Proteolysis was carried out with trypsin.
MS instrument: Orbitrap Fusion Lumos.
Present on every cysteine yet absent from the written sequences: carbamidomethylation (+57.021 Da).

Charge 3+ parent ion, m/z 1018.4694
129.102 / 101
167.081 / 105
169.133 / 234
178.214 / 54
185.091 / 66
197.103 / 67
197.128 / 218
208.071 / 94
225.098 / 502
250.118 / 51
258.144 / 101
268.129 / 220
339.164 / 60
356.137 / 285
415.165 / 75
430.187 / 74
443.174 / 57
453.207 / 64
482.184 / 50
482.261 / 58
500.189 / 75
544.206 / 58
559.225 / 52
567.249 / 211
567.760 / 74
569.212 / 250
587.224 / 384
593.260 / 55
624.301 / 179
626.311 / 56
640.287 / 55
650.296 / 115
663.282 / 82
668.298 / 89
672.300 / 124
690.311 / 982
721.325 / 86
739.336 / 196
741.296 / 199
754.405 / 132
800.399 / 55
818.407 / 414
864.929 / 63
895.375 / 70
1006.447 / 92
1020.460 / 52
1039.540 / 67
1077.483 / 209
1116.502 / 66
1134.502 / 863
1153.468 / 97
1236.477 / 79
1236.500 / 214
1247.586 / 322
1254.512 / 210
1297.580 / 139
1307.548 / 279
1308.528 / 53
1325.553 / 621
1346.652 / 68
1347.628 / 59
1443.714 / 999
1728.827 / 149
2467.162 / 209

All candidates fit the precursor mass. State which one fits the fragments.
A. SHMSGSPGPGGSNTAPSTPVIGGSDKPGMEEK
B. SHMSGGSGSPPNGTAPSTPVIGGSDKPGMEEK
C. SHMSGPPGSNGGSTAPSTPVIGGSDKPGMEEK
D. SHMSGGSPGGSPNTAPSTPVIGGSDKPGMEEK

A
Matches among the b and y ions: 25 for A, 21 for B, 21 for C and 22 for D.

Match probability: 0.99
Annotated peaks:
129.102	y1-H2O
167.081	int SP-H2O
169.133	int PV-CO
185.091	int SP
197.103	a2
197.128	int PV
225.098	b2
258.144	y2-H2O
339.164	int SPGP
356.137	b3
415.165	int PGME
443.174	b4
453.207	int PGPGGS
482.184	b5-H2O
482.261	int PSTPV
500.189	b5
544.206	int PGMEE
559.225	a6
567.760	y11^2+
569.212	b6-H2O
587.224	b6
593.260	y5
624.301	y12^2+
663.282	b15^2+
672.300	y6-H2O
690.311	y6
741.296	b8
800.399	y7-H2O
818.407	y7
864.929	y17^2+
895.375	b10
1020.460	y9
1077.483	y10
1116.502	y11-H2O
1134.502	y11
1153.468	b13
1236.500	b14-H2O
1247.586	y12
1254.512	b14
1297.580	y28-NH3^2+
1307.548	b15-H2O
1308.528	b15-NH3
1325.553	b15
1346.652	y13
1443.714	y14
1728.827	y17
2467.162	y26